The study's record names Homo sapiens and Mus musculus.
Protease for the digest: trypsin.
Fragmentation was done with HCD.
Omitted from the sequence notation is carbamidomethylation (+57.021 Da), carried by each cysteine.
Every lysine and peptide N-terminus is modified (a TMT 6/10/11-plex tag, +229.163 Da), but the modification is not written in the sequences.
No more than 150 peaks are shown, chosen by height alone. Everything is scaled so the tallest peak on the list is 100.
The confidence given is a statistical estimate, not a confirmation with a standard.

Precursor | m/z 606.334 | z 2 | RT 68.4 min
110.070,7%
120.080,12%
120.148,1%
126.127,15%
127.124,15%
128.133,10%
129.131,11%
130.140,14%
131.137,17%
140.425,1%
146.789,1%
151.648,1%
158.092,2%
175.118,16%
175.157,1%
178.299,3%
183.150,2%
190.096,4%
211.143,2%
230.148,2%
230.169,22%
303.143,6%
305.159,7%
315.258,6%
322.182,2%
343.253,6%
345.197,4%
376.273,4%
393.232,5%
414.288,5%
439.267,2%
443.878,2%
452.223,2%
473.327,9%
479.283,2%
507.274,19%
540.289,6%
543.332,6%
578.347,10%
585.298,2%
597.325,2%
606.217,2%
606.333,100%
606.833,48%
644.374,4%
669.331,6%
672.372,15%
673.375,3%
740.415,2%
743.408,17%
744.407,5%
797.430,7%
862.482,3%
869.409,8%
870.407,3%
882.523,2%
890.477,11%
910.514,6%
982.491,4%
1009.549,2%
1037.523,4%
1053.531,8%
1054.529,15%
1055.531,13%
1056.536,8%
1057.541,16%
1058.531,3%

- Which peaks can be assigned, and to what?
  175.118 = y1 +R, 322.182 = y2 +F, 540.289 = y4 +AF, 669.331 = y5 +E, 869.409 = y7 +AE, 343.253 = b1 +L, 414.288 = b2 +A, 543.332 = b3 +E, 672.372 = b4 +E, 743.408 = b5 +A, 890.477 = b6 +F, 158.092 = y1-NH3, 305.159 = y2-NH3, 452.223 = y3-NH3, 315.258 = a1, 644.374 = a4, 862.482 = a6, 597.325 = p-H2O++, 606.333 = p++, 120.080 = imm(F), 230.169 = tag ion, 126.127 = reporter ion, 127.124 = reporter ion, 128.133 = reporter ion, 129.131 = reporter ion, 130.140 = reporter ion, 131.137 = reporter ion, 606.833 = p++ iso1, 673.375 = b4 iso1, 744.407 = b5 iso1, 870.407 = y7 iso1

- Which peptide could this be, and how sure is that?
  LAEEAFFR [high]

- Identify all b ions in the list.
  b1, b2, b3, b4, b5 and b6.

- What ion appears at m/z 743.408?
  m/z 743.408 is due to b5, that is, the first 5 residues (LAEEA), charge 1+.

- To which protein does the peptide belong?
  Furin (FURIN, P09958, Homo sapiens), residues 269 to 276 (other genes whose proteins hold it: 1).

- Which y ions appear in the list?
  y1, y2, y4, y5 and y7.